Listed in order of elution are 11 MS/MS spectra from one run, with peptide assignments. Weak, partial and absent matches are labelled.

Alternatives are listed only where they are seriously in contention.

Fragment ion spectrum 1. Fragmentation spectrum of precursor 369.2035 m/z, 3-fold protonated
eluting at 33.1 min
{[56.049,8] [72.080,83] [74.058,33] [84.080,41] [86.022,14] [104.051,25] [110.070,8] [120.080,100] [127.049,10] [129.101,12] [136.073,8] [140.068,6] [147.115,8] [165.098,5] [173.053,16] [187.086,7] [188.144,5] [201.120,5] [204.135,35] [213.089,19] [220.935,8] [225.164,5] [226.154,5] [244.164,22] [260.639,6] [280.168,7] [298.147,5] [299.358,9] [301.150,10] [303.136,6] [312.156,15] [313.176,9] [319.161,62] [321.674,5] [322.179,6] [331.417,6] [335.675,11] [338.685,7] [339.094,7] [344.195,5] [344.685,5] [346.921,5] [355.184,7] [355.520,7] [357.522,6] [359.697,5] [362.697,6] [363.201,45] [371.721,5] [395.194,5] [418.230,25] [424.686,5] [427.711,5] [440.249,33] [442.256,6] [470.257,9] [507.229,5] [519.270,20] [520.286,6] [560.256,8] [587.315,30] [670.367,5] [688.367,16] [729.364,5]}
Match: KPDVFTVN[+0.9840]GK, high
Fragment ions: 120.08 is Imm-F, 72.08 is Imm-V, 319.16 is y3, 363.20 is prec-H2O+++, 84.08 is Imm-K-NH3, 204.14 is y2, 440.25 is b4, 587.32 is b5, 418.23 is y4, 519.27 is y5, 688.37 is b6, 312.16 is int(PDV), 129.10 is y1-H2O, 335.68 is b6-H2O++, 301.15 is y3-H2O, 147.12 is y1, 226.15 is b2, 344.69 is b6++, 670.37 is b6-H2O

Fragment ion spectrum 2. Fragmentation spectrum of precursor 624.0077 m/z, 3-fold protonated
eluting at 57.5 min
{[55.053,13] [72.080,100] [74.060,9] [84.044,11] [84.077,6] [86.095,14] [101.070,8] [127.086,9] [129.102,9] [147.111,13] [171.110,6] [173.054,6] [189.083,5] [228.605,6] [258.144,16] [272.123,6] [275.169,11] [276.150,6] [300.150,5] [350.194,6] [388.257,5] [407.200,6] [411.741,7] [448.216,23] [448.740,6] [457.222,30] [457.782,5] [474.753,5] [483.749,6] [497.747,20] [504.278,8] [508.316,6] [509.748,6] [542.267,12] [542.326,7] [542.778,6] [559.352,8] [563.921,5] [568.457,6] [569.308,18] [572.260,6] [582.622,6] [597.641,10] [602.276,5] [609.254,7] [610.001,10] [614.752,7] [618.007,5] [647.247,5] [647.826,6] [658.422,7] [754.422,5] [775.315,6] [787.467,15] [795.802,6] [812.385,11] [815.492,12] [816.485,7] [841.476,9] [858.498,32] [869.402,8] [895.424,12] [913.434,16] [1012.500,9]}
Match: RPDSLQDTVAEVK[+43.0058]IQK, fairly high
Fragment ions: 72.08 is Imm-V, 858.50 is y7, 457.22 is b8++, 448.22 is b8-H2O++, 497.75 is b9-H2O++, 569.31 is b5, 913.43 is b8, 258.14 is y2-NH3, 787.47 is y6, 86.10 is Imm-L/I, 147.11 is y1, 895.42 is b8-H2O, 542.27 is b10++, 84.04 is Imm-E-H2O, 812.39 is b7, 275.17 is y2, 74.06 is y1++, 841.48 is y7-NH3, 1012.50 is b9, 129.10 is y1-H2O, 559.35 is y4, 101.07 is Imm-Q, 542.33 is y4-NH3, 658.42 is y5, 647.83 is b12-NH3++, 276.15 is b5-H2O++, 618.01 is prec-H2O+++, 388.26 is y3

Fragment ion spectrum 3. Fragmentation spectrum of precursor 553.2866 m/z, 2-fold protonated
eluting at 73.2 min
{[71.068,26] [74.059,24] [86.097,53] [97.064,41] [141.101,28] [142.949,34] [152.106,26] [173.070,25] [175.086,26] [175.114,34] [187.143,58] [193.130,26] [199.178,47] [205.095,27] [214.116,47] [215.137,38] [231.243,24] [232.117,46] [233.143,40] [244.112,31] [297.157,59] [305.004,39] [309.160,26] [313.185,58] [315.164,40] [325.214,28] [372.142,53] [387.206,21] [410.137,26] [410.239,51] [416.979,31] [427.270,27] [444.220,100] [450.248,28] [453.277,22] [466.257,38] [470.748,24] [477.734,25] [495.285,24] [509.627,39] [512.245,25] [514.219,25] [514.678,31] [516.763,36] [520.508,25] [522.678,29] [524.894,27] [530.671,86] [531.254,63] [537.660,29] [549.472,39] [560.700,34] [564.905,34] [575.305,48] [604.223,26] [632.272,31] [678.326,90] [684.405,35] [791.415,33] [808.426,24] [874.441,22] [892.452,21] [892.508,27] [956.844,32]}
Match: [+43.0058]-GITIFSPDGR, fairly high
Fragment ions: 444.22 is y4, 678.33 is y6, 531.25 is y5, 297.16 is b3-H2O, 86.10 is Imm-L/I, 410.24 is b4-H2O, 214.12 is b2, 315.16 is b3, 791.42 is y7, 514.22 is y5-NH3, 874.44 is b8, 387.21 is y7-H2O++, 892.45 is y8

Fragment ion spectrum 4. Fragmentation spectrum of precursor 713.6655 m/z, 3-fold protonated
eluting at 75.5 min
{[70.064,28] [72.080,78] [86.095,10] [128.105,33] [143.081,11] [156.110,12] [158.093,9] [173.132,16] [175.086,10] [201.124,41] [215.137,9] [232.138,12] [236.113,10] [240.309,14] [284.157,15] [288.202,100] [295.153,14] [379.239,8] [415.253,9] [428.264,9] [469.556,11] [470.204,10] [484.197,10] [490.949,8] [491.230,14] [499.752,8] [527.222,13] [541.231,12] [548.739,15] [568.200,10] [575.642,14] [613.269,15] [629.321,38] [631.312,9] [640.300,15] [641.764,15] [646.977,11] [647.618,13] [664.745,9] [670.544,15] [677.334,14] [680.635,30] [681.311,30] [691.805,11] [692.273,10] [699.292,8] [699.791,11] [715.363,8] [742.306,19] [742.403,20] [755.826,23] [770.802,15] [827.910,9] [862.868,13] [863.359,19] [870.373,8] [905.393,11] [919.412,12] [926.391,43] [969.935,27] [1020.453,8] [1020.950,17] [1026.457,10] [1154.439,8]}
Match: VTTILEENDAASDLPEDLR, carrying a calcium ion in place of two protons (+37.947 Da) at an undetermined site, low
Fragment ions: 288.20 is y2, 72.08 is Imm-V, 201.12 is b2, 629.32 is y5, 680.64 is y18+++, 70.06 is Imm-P, 969.94 is y17++, 742.40 is y6, 1020.95 is y18++ isotope, 173.13 is a2, 613.27 is y16+++, 284.16 is b3-H2O, 862.87 is y15++, 919.41 is y16++, 86.10 is Imm-L/I, 158.09 is y1-NH3, 415.25 is b4, 499.75 is y9-NH3++, 1020.45 is y18++

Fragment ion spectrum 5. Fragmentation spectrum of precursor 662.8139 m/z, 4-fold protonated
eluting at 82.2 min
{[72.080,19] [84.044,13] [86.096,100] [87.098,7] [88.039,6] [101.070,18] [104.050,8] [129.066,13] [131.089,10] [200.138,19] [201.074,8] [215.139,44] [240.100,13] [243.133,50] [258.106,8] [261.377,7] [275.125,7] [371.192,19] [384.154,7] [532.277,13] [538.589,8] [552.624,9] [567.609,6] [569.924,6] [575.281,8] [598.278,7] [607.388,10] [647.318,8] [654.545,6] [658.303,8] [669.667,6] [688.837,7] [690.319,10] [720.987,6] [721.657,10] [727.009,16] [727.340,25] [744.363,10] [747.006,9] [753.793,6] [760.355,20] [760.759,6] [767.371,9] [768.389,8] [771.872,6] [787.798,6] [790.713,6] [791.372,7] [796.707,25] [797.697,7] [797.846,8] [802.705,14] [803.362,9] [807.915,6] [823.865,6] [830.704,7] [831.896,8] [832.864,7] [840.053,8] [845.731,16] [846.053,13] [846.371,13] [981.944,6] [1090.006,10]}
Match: IEQVGDVVTLEQLAEQNPDGSNVR and a calcium ion in place of two protons (+37.947 Da), position not fixed by the fragments, low
Fragment ions: 86.10 is Imm-L/I, 243.13 is b2, 215.14 is a2, 727.34 is y7-NH3, 371.19 is b3, 72.08 is Imm-V, 101.07 is Imm-Q, 84.04 is Imm-E-H2O, 532.28 is y5, 744.36 is y7, 1090.01 is y20++, 658.30 is prec-H2O++++, 797.85 is y14++, 647.32 is y6, 87.10 is Imm-L/I isotope, 88.04 is Imm-D

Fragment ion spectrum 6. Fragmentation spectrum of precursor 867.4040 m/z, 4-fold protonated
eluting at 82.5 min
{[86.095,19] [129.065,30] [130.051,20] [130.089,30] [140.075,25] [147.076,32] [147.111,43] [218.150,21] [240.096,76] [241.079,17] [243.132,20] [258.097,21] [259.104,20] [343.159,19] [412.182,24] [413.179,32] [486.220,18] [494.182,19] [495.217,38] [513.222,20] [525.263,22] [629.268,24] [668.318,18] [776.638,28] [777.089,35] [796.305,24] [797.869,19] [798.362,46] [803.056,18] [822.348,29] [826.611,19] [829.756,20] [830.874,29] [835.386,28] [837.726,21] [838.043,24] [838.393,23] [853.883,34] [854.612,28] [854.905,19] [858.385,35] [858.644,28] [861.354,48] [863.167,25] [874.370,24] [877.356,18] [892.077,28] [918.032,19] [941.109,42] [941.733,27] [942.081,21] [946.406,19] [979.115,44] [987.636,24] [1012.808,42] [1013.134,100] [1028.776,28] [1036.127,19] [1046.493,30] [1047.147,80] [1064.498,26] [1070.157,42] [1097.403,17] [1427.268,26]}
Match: EQATTNFYGYRPSENIAGMLDEASKETDEAK isolated at M+1, fairly high
Fragment ions: 1013.13 is y27+++ isotope, 240.10 is b2-H2O, 979.12 is y26+++, 147.11 is y1, 941.11 is y25+++, 1012.81 is y27+++, 1070.16 is y29+++, 1046.49 is y28+++, 130.09 is y1-NH3, 892.08 is y24+++, 412.18 is b4-H2O, 837.73 is y23+++, 218.15 is y2, 513.22 is b5-H2O, 86.10 is Imm-L/I, 797.87 is y15++, 668.32 is y12++, 241.08 is b2-NH3

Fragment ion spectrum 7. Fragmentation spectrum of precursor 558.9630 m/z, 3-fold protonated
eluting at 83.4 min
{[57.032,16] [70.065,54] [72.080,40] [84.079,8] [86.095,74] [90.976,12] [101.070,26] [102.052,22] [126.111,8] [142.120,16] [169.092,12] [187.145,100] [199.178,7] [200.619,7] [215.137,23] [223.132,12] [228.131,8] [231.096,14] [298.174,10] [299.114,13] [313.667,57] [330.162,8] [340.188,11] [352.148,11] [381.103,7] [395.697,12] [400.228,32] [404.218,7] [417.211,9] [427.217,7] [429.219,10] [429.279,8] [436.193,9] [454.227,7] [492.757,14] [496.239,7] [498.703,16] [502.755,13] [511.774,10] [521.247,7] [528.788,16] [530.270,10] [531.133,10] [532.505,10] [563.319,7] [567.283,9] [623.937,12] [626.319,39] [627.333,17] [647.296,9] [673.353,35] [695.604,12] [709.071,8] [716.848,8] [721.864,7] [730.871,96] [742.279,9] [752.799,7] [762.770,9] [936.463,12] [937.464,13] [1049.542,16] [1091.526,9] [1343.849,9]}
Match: TIDVLESVGIPEPGAR and a sodium ion in place of a proton (+21.982 Da), position not fixed by the fragments, very low
Fragment ions: 187.15 is a2, 730.87 is y14++, 86.10 is Imm-L/I, 313.67 is y6++, 70.07 is Imm-P, 72.08 is Imm-V, 626.32 is y6, 673.35 is y13++, 400.23 is y4, 215.14 is b2, 1049.54 is b10, 937.46 is b9 isotope, 936.46 is b9, 352.15 is int(LE[+21.9819]S), 567.28 is y11++, 330.16 is b3, 721.86 is y14-H2O++, 200.62 is y4++

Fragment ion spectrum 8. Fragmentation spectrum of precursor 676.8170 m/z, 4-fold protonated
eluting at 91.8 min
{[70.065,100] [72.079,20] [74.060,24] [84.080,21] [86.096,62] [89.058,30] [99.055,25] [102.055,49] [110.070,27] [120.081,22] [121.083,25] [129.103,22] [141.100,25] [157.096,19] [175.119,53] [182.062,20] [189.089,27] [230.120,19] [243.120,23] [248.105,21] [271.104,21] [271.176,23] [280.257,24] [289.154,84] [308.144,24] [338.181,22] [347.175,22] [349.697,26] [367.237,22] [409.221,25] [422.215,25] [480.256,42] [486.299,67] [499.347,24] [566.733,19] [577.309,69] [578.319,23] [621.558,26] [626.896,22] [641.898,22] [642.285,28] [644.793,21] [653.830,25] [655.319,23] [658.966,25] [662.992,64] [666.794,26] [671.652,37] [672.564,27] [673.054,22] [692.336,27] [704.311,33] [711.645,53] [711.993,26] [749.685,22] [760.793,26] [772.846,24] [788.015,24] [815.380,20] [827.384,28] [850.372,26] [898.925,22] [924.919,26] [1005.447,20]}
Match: ESELLDPDKLAFAMTPSEDPAAYR with a potassium ion in place of a proton (+37.956 Da) (unlocalised), low
Fragment ions: 70.07 is Imm-P, 289.15 is y5++, 577.31 is y5, 86.10 is Imm-L/I, 711.65 is y19+++, 175.12 is y1, 102.06 is a1, 480.26 is y4, 672.56 is prec-NH3++++, 189.09 is a2, 692.34 is y6, 850.37 is b15++, 409.22 is y3, 74.06 is Imm-T, 338.18 is y2, 898.93 is b16++, 120.08 is Imm-F, 84.08 is Imm-K-NH3, 1005.45 is y9

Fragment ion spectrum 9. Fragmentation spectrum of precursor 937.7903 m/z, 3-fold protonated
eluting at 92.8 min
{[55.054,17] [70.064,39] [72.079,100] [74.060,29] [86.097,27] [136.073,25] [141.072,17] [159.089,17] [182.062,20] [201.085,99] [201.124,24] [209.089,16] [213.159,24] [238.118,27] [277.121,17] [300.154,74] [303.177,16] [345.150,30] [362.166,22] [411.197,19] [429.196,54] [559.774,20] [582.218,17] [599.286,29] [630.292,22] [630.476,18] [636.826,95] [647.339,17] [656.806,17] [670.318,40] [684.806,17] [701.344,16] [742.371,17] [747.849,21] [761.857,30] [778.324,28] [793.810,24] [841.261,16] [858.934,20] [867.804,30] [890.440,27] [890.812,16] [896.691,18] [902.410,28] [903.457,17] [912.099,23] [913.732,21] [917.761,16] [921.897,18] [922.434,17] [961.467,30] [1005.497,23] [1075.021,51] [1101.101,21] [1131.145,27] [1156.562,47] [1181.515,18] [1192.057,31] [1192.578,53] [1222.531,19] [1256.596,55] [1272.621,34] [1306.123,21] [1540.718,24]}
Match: AEVEAYDIDAVLVEPGPVETQFNQR and a sodium ion in place of a proton (+21.982 Da), position not fixed by the fragments, fairly high
Fragment ions: 72.08 is Imm-V, 201.09 is b2, 636.83 is y11++, 300.15 is b3, 1256.60 is y22++, 429.20 is b4, 1075.02 is y19++, 1156.56 is y20++, 70.06 is Imm-P, 1272.62 is y11, 1192.06 is y21++, 761.86 is y13++, 74.06 is Imm-T, 778.32 is b7, 86.10 is Imm-L/I, 136.07 is Imm-Y, 213.16 is int(VL), 1306.12 is y23++, 559.77 is y9++, 858.93 is y15-H2O++, 922.43 is y7, 903.46 is y16++, 303.18 is y2

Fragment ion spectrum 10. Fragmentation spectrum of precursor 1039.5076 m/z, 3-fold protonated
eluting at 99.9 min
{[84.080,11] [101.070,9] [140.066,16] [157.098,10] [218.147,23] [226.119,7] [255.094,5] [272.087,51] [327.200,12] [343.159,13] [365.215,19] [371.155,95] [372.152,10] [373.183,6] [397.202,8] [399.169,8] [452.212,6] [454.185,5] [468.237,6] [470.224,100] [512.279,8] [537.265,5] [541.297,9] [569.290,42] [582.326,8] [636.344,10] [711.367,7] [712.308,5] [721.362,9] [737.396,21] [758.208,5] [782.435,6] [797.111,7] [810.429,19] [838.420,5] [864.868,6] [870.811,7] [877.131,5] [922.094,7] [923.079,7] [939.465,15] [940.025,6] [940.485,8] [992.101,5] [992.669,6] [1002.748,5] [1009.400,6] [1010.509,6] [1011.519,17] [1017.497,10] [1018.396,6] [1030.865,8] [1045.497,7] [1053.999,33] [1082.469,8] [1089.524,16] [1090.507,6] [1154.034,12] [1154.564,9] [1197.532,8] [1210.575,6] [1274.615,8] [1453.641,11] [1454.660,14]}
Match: [+27.9949]-DQVVVQIEAPGLEGTVGAQDDETPQFFAK, fairly high
Fragment ions: 470.22 is b4, 371.16 is b3, 272.09 is b2, 569.29 is b5, 1054.00 is y20++, 218.15 is y2, 737.40 is y6, 365.22 is y3, 810.43 is b7, 1089.52 is y21++, 939.47 is b8, 343.16 is a3, 1154.03 is y22++, 327.20 is int(QVV), 1453.64 is y13, 84.08 is Imm-K-NH3, 157.10 is int(VG), 101.07 is Imm-Q, 541.30 is a5, 1197.53 is y10, 512.28 is y4, 397.20 is int(PGLE), 1274.62 is y24++, 1045.50 is y20-NH3++, 226.12 is int(PQ), 452.21 is b4-H2O, 373.18 is int(PQF), 1210.58 is y23++, 1010.51 is b9, 782.44 is a7

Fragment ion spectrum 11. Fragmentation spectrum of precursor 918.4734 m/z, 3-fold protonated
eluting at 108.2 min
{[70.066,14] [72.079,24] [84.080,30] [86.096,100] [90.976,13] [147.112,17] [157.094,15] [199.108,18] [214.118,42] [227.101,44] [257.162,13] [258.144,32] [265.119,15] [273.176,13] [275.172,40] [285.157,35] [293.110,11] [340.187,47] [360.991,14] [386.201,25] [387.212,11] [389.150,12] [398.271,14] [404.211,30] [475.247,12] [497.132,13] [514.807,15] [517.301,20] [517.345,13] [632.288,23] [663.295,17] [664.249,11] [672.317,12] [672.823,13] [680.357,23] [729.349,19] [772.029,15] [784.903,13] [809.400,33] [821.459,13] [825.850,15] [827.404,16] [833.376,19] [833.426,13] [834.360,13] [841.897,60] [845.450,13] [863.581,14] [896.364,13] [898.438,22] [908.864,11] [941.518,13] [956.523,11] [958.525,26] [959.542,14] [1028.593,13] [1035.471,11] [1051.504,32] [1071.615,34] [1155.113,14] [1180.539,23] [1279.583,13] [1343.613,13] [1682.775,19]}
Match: VNALEFK[+43.0058]LLPELYENQEYIEQK, fairly high
Fragment ions: 86.10 is Imm-L/I, 841.90 is y13++, 340.19 is int(LPE), 227.10 is int(PE), 214.12 is b2, 275.17 is y2, 285.16 is b3, 1071.62 is b9, 809.40 is y6, 1051.50 is y8, 258.14 is y2-NH3, 404.21 is y3, 84.08 is Imm-K-NH3, 958.53 is b8, 386.20 is y3-H2O, 72.08 is Imm-V, 680.36 is y5, 632.29 is int(PELYE), 1180.54 is y9, 898.44 is y14++, 517.30 is y4, 1682.78 is y13, 833.38 is y13-NH3++, 199.11 is int(PE-CO), 147.11 is y1, 663.30 is y10-H2O++, 265.12 is int(YE-CO), 70.07 is Imm-P, 845.45 is b7, 941.52 is b8-NH3, 1343.61 is y10, 672.82 is y10++ isotope, 257.16 is a3, 672.32 is y10++, 293.11 is int(YE)

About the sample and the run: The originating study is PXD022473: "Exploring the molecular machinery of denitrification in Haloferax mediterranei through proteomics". The sample originates from Haloferax mediterranei ATCC 33500. The sample: strain: R-4 (ATCC 33500); material: membrane fraction (detergent micelles); genotype: wild type; treatment: anaerobic with 50 mM nitrate (denitrifying); time: 6 days anaerobic incubation; medium: 20% salt water with 0.5% yeast extract; extract: Triton X-100 solubilised membrane proteins; method: reversed-phase peptide LC, positive ESI QTOF, Auto MS/MS. Peptides were generated by digestion with trypsin. Note that fragmentation was by CID.